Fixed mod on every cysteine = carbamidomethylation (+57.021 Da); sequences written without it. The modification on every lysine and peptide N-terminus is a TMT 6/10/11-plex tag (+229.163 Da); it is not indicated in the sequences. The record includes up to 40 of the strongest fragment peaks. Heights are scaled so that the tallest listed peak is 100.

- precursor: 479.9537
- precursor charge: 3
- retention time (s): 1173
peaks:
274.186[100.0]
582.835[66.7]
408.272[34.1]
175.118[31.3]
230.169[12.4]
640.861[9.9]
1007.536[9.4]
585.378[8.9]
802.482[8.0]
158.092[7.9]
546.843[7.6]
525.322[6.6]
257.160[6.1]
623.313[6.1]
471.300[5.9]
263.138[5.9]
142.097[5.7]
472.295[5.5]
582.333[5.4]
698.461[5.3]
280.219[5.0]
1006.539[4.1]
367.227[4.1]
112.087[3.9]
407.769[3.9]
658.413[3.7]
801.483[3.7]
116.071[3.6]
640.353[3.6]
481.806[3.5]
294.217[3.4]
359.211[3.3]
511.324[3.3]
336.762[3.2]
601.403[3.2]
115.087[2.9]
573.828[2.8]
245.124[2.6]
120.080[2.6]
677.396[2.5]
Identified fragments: 175.12 = y1 +R, 274.19 = y2 +V, 623.31 = y5 +FSD, 294.22 = b1 2+ +K, 408.27 = b3 2+ +LD, 481.81 = b4 2+ +F, 525.32 = b5 2+ +S, 582.84 = b6 2+ +D, 158.09 = y1-NH3, 257.16 = y2-NH3, 573.83 = b6-H2O 2+, 112.09 = immonium R-NH3, 120.08 = immonium F, 230.17 = tag ion
Suggested sequence: KLDFSDVR (confident, 99%)
Mass error: -0.0 ppm; Explained intensity: 69%; From protein: FAS-associated death domain protein (FADD, F1NKQ7); Protein's organism: Gallus gallus

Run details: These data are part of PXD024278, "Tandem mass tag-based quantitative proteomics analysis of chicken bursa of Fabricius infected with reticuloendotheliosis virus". Species: Gallus gallus. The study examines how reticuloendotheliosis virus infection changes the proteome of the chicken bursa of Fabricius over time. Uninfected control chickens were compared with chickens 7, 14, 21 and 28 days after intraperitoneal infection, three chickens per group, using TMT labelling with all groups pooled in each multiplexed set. Recorded for this sample: strain: specific-pathogen-free chicken; material: bursa of Fabricius; fraction: 5. The sample was digested using trypsin. The fragmentation method was HCD, and the measurements were made on Q Exactive Plus.